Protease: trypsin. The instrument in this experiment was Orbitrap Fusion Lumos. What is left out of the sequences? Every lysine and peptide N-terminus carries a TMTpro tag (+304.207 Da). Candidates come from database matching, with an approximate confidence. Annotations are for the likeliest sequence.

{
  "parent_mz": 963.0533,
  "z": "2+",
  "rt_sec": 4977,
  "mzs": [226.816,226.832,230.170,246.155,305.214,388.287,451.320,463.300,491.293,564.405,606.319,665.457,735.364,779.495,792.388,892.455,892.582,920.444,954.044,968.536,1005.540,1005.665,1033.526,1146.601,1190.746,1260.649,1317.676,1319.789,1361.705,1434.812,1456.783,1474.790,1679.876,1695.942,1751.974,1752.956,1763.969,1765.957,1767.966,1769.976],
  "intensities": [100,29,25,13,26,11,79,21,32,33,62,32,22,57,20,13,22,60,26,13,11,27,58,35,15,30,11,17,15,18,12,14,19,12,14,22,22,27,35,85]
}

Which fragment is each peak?
- 451.320: y1
- 564.405: y2
- 665.457: y3
- 779.495: y4
- 892.582: y5
- 1005.665: y6
- 1190.746: y8
- 1319.789: y9
- 1434.812: y10
- 491.293: b1
- 606.319: b2
- 735.364: b3
- 792.388: b4
- 920.444: b5
- 1033.526: b6
- 1146.601: b7
- 1260.649: b8
- 1361.705: b9
- 1474.790: b10
- 1456.783: b10-H2O
- 463.300: a1
- 892.455: a5
- 1005.540: a6
- 954.044: prec-H2O 2+
- 305.214: whole tag

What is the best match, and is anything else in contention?
WDEGQLLNTLK (99%)

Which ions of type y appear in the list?
y1, y2, y3, y4, y5, y6, y8, y9 and y10.

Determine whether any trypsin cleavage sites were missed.
Missed sites: 0.